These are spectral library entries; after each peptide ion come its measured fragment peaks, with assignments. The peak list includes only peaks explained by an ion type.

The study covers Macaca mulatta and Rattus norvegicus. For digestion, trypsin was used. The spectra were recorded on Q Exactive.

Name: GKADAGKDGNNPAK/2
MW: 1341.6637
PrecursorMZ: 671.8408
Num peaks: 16
129.10 100 y1-18
130.09 7 y1-17
147.11 52 y1
186.12 32 b2
239.15 8 b3-18
257.16 11 b3
315.20 27 y3
372.18 12 b4
443.22 7 b5
600.31 10 y6
628.34 10 b7
663.33 9 prec-17^2+
715.33 27 y7
900.44 12 y9
971.49 11 y10
1028.47 9 b11
ID confidence: secure